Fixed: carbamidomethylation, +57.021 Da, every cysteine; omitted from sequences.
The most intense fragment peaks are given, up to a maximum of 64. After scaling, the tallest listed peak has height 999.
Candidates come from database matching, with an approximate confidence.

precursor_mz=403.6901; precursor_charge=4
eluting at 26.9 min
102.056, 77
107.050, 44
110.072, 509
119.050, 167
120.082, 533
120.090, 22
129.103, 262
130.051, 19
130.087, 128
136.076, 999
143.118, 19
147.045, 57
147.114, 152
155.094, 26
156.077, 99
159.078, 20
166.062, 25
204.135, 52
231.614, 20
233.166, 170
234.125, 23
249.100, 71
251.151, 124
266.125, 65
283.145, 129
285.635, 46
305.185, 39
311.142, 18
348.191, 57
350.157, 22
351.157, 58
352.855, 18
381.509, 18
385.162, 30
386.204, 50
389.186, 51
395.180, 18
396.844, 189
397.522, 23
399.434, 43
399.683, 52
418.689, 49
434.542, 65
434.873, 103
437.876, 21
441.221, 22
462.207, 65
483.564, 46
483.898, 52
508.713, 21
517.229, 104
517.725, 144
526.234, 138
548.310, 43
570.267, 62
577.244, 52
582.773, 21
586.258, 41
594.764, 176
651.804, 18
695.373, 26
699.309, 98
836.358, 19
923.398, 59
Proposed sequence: YFLHQSHEEREH
P(correct): 0.99
Mods: none
Formula: C71H98N22O22
Theoretical neutral mass: 1610.7226 Da
Intensity explained: 70%
Bonds covered: 10 of 11
Protein: Ferritin heavy chain (FTH1, P02794)
Location: 55-66
Organism: Homo sapiens
Observed mass: 1610.731 Da
Assigned peaks: 136.08 (imm. Y), 120.08 (imm. F), 110.07 (imm. H), 396.84 (y9+++), 594.76 (y9++), 517.73 (y8-NH3++), 526.23 (y8++), 283.15 (a2), 251.15 (LH internal), 517.23 (y8-H2O++), 434.87 (y10+++ isotope), 156.08 (y1), 699.31 (y5), 102.06 (imm. E), 434.54 (y10+++), 462.21 (y7++), 266.13 (HQ internal), 570.27 (y4), 923.40 (y7), 351.16 (y8+++), 399.68 (precursor-NH3++++ isotope), 483.90 (y11+++ isotope), 418.69 (y6++), 285.64 (y4++), 483.56 (y11+++), 399.43 (precursor-NH3++++), 586.26 (b9++), 441.22 (y3), 350.16 (y5++), 836.36 (y6), 311.14 (b2)

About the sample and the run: The sample is from Homo sapiens. Spectra were acquired by HCD fragmentation.